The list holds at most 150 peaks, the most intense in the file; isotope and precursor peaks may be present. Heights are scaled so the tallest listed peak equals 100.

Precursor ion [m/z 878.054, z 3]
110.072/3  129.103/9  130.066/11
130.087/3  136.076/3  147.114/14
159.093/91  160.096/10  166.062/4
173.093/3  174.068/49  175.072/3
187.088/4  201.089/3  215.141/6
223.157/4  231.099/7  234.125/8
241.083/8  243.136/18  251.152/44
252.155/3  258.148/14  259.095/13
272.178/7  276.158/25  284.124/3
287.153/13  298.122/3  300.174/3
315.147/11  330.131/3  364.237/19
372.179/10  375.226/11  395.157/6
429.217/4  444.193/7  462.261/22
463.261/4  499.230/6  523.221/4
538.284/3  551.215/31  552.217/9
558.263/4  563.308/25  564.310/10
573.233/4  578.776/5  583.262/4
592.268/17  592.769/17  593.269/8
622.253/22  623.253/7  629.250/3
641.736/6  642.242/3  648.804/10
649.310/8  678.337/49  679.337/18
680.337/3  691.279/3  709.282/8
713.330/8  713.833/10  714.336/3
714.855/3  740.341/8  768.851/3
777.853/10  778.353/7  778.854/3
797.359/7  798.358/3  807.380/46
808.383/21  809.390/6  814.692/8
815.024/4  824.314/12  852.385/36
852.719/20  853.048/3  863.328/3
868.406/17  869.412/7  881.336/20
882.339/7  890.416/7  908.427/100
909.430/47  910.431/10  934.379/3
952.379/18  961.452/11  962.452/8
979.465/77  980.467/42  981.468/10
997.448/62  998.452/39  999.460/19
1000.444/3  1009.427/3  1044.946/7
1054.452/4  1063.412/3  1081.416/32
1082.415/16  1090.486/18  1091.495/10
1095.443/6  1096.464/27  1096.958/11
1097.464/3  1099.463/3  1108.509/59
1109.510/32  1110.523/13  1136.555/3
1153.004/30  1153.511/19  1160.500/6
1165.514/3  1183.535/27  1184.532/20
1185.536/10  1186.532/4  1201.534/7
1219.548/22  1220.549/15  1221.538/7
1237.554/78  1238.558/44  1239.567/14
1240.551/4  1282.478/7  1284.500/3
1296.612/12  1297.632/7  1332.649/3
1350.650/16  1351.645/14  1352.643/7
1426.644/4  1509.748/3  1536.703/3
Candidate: (+42.01)-LHIC(+57.02)ASDGAEWLEEATEDTSVEK
Match confidence: 90%
Runners-up: none found
Modifications: acetylation on the N-terminus and carbamidomethylation on C4; Elemental formula: C111H170N28O44S; Calculated mass: 2631.1646 Da; From protein: Ubiquitin-associated domain-containing protein 1 (UBAC1, Q9BSL1); Location: 16-38; Taxon: Homo sapiens; Precursor neutral mass: 2631.140 Da; Residues whose order the peaks leave open: L1-L12
Peak labels: 908.43 y8, 159.09 immonium W, 1237.55 y11, 979.47 y9, 1108.51 y10, 678.34 y6, 909.43 y8 isotope, 807.38 y7, 1238.56 y11 isotope, 251.15 int. HI, 980.47 y9 isotope, 1109.51 y10 isotope, 563.31 y5, 276.16 y2, 462.26 y4, 1219.55 y11-H2O, 808.38 y7 isotope, 679.34 y6 isotope, 243.14 int. LE, 1220.55 y11-H2O isotope, 258.15 y2-H2O, 147.11 y1, 1239.57 y11 2nd isotope, 259.10 int. EE, 1110.52 y10 2nd isotope, 961.45 y9-H2O, 375.23 y3, 372.18 int. LEE, 910.43 y8 2nd isotope, 564.31 y5 isotope, 981.47 y9 2nd isotope, 160.10 immonium W isotope, 129.10 y1-H2O, 962.45 y9-H2O isotope, 241.08 int. EE-H2O, 890.42 y8-H2O, 272.18 int. WL-CO, 444.19 int. GAEW, 231.10 int. TE, 215.14 int. LE-CO, 809.39 y7 2nd isotope, 429.22 int. EWL, 463.26 y4 isotope, 223.16 int. HI-CO, 558.26 int. EWLE, 252.16 int. HI isotope, 330.13 int. EEA, 130.09 y1-NH3, 110.07 immonium H, 300.17 int. WL, 201.09 int. AE, 680.34 y6 2nd isotope, 173.09 int. AT

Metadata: Sample origin: Homo sapiens. Protein digestion was performed with trypsin. Fragmentation | HCD.